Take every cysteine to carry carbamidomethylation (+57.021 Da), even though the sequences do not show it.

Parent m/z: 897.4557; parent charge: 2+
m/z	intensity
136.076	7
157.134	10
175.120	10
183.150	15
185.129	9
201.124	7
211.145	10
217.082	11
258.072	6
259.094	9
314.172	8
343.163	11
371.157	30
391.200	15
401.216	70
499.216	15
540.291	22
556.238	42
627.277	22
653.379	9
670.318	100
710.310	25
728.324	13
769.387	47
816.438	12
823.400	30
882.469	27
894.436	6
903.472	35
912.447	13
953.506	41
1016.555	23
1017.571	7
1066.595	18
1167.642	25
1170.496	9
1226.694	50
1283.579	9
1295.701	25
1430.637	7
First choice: [+27.9949]-NDLQGATLAIVPGDPER (90%)
Modifications: formylation on the N-terminus | Chemical formula: C76H124N22O28 | Calculated monoisotopic mass: 1792.8955 Da | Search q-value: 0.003 | Measured neutral mass: 1792.897 Da
Annotated peaks: 157.13: internal-LA-CO, 175.12: y1, 185.13: internal-LA, 258.07: b2, 343.16: a3, 371.16: b3, 401.22: y3, 499.22: b4, 556.24: b5, 627.28: b6, 670.32: y6, 710.31: b7-H2O, 728.32: b7, 769.39: y7, 823.40: b8-H2O, 882.47: y8, 894.44: b9-H2O, 912.45: b9, 953.51: y9, 1066.60: y10, 1167.64: y11, 1295.70: y13

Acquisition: Sample source (organism): Enterobacter cloacae. Cleavage enzyme: trypsin. The measurements were made on Q Exactive Plus. Fragment peaks have been charge-reduced to 1+ wherever their charge could be determined.